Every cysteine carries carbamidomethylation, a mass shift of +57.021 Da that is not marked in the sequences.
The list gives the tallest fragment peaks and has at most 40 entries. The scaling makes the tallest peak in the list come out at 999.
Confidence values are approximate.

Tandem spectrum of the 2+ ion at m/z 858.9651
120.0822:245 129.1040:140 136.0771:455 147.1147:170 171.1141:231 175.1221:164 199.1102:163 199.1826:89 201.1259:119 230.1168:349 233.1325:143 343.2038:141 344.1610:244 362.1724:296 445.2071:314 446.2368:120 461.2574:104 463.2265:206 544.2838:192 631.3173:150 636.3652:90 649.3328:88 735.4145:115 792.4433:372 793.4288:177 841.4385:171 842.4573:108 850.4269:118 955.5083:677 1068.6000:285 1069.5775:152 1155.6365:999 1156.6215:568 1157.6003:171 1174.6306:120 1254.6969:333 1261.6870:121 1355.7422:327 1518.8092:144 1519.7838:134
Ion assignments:
136.08  imm(Y)
171.11  a2+
175.12  y1+
199.11  b2+
201.13  internal TV
344.16  b3-H2O+
362.17  b3+
445.21  b4-H2O+
463.23  b4+
544.28  b5-H2O+
631.32  b6-H2O+
636.37  y5+
649.33  b6+
735.41  y6+
792.44  y7+
850.43  prec-NH3++
955.51  y8+
1068.60  y9+
1155.64  y10+
1254.70  y11+
1355.74  y12+
1518.81  y13+
Best hit: TPYTVSIYGVIQGYR
Assignment confidence: 99%
Alternatives: none
Chemical formula: C80H121N19O23 | Calculated monoisotopic mass: 1715.8883 Da | Precursor mass error: +15.9 ppm | Species: Homo sapiens | Precursor neutral mass: 1715.916 Da | Peptide ends: one end was not made by the enzyme | Residues the ladder does not order: T1-P2, I11-Y14

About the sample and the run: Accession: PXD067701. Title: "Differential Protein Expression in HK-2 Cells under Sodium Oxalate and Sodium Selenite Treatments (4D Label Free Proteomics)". Sample from Homo sapiens. The sample: strain: HK-2; material: cells; treatment: sodium oxalate. For digestion, trypsin was used. The peptide ions were fragmented by HCD; the mass spectrometer was Q Exactive.